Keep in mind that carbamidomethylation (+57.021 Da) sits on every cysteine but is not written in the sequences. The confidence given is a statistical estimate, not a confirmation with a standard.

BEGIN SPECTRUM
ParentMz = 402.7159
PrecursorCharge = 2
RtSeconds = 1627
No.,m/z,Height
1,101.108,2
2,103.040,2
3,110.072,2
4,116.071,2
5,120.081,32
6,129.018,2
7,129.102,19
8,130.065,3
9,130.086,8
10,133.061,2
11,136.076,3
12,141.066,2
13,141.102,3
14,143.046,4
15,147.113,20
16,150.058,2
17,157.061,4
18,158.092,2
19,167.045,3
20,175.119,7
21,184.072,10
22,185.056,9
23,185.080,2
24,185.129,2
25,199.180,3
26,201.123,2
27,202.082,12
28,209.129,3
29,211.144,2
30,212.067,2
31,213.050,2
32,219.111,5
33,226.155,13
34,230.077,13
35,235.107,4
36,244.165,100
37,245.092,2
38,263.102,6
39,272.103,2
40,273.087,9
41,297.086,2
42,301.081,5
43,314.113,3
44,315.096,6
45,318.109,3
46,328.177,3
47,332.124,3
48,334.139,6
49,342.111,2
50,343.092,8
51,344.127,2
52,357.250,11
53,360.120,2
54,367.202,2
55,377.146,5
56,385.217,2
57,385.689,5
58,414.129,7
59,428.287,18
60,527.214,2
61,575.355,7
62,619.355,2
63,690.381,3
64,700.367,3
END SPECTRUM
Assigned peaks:
- y1, 147.113
- y2, 244.165
- y3, 357.250
- y4, 428.287
- y5, 575.355
- y6, 690.381
- b2, 230.077
- b3, 377.146
- y1-H2O, 129.102
- y1-NH3, 130.086
- y2-H2O, 226.155
- b2-H2O, 212.067
- b2-NH3, 213.050
- b3-NH3, 360.120
- a2, 202.082
- internal AL, 185.129
- internal LP, 211.144
- internal FA, 219.111
- internal DF-CO, 235.107
- internal DF, 263.102
- internal DFA, 334.139
- K immonium, 101.108
- F immonium, 120.081
Candidates, best first:
  NDFALPK: high
Molecular formula: C37H57N9O11
Intensity explained: 67%
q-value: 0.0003
Precursor neutral mass: 803.417 Da
Order taken from the database: none

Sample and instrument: Enzymatic digestion was performed using trypsin. The instrument was Q Exactive HF, and the fragmentation method was HCD.